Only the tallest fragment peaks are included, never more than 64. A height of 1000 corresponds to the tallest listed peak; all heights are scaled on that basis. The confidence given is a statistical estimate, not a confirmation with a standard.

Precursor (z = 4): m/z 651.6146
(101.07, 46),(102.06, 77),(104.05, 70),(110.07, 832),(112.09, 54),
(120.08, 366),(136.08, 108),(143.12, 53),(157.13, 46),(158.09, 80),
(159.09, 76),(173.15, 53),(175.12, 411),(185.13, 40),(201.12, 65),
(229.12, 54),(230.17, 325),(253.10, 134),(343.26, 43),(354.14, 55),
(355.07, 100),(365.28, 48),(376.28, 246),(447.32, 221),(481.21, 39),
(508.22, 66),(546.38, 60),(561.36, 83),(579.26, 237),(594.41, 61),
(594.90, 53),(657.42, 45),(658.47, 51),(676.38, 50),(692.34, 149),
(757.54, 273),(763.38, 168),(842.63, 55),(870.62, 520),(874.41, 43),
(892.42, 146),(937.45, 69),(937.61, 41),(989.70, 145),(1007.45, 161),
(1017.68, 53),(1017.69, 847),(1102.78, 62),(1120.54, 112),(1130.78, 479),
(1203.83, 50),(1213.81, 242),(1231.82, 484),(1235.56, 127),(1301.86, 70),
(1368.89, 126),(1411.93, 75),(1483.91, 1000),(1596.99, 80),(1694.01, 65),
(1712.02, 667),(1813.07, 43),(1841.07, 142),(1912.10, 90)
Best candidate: [+229.1629]-K[+229.1629]AVLFITHDLDEAIAMSDR [99%]
Elemental formula: C110[13C]8H193N27[15N]2O34S; Calculated monoisotopic mass: 2602.4195 Da; Bond coverage: 15 of 18; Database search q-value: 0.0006; Protein: ABC transporter ATP-binding protein (H16_A2382, Q0K944); Protein's organism: Cupriavidus necator; Stretches of unproven order: K1-A2, M16-D18
Peaks accounted for:
m/z 102.06: E immonium
m/z 104.05: M immonium
m/z 110.07: H immonium
m/z 112.09: R-NH3 immonium
m/z 120.08: F immonium
m/z 157.13: AI-CO internal
m/z 158.09: y1-NH3
m/z 175.12: y1
m/z 185.13: AI internal
m/z 201.12: DL-CO internal
m/z 229.12: DL internal
m/z 230.17: whole tag
m/z 253.10: HD internal
m/z 354.14: THD internal
m/z 481.21: HDLD internal
m/z 508.22: y4
m/z 579.26: y5
m/z 658.47: b2
m/z 692.34: y6
m/z 757.54: b3
m/z 763.38: y7
m/z 842.63: a4
m/z 870.62: b4
m/z 874.41: y8-H2O
m/z 892.42: y8
m/z 989.70: a5
m/z 1007.45: y9
m/z 1017.68: b5
m/z 1102.78: a6
m/z 1120.54: y10
m/z 1130.78: b6
m/z 1203.83: a7
m/z 1213.81: b7-H2O
m/z 1231.82: b7
m/z 1235.56: y11
m/z 1368.89: b8
m/z 1483.91: b9
m/z 1596.99: b10
m/z 1694.01: b11-H2O
m/z 1712.02: b11
m/z 1813.07: a12
m/z 1841.07: b12
m/z 1912.10: b13

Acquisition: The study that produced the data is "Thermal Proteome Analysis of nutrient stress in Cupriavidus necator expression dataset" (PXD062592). The sample analysed here came from Cupriavidus necator H16. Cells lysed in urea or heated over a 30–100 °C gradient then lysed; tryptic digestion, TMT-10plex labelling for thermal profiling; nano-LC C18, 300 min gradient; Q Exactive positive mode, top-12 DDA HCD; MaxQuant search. Sample details: strain: H16; material: cells. Proteins were digested with trypsin. The instrument was Q Exactive. Fragment m/z values are singly charged equivalents where a charge could be assigned, and as recorded otherwise.